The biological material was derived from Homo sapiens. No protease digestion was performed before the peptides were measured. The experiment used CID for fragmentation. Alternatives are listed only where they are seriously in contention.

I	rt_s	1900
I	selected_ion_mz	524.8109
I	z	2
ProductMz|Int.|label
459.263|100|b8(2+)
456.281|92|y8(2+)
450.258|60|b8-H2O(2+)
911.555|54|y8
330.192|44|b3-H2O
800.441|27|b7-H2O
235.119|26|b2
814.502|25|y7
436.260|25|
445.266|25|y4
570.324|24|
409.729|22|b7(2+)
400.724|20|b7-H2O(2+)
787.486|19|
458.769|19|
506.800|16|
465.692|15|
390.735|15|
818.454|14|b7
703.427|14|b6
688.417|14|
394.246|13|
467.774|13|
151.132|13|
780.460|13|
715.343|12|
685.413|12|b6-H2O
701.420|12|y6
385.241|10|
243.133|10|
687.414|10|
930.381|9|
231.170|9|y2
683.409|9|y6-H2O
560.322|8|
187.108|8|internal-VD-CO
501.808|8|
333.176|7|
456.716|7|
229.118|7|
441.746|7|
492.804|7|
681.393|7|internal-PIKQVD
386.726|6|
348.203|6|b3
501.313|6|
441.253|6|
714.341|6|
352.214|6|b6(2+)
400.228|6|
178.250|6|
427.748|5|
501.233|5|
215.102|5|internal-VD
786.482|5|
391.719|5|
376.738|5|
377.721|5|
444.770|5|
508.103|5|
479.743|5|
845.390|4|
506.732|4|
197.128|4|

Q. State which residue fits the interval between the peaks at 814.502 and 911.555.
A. Difference 97.053, in line with proline (P) (residue mass 97.053).

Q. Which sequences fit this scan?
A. HPIKQVDVL
How sure: secure, 99%

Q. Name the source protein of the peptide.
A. CST complex subunit STN1 (STN1, Q9H668), residues 52 to 60.